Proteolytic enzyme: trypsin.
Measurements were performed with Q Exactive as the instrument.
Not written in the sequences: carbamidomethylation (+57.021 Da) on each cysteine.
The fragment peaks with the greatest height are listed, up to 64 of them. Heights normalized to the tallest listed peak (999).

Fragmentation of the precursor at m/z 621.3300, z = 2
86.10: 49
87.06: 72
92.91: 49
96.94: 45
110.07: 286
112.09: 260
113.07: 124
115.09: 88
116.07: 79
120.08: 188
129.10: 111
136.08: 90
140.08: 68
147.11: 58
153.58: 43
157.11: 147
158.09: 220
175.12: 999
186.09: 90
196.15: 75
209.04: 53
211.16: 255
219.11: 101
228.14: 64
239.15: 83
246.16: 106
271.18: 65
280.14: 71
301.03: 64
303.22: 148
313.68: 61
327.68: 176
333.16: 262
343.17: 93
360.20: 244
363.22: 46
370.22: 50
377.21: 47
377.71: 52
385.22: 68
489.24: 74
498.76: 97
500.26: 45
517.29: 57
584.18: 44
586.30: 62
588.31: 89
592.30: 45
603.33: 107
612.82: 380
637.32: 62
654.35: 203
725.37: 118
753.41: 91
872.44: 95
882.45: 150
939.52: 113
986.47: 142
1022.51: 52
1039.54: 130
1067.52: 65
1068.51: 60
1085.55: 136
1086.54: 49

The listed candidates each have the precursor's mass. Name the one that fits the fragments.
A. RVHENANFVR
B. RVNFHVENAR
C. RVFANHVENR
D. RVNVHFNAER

Choose B, RVNFHVENAR. Matches (b and y ions) = 4 for A, 18 for B, 5 for C and 9 for D.

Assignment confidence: 99%
What each peak is:
m/z 87.06: immonium N
m/z 110.07: immonium H
m/z 112.09: immonium R-NH3
m/z 120.08: immonium F
m/z 157.11: y1-H2O
m/z 158.09: y1-NH3
m/z 175.12: y1
m/z 186.09: internal NA
m/z 239.15: b2-NH3
m/z 246.16: y2
m/z 327.68: b5²⁺
m/z 343.17: y3-NH3
m/z 360.20: y3
m/z 370.22: b3
m/z 377.21: b6²⁺
m/z 489.24: y4
m/z 498.76: b8²⁺
m/z 500.26: b4-NH3
m/z 517.29: b4
m/z 588.31: y5
m/z 612.82: p-NH3²⁺
m/z 637.32: b5-NH3
m/z 654.35: b5
m/z 725.37: y6
m/z 753.41: b6
m/z 872.44: y7
m/z 882.45: b7
m/z 986.47: y8
m/z 1039.54: a9
m/z 1067.52: b9
m/z 1068.51: y9-NH3
m/z 1085.55: y9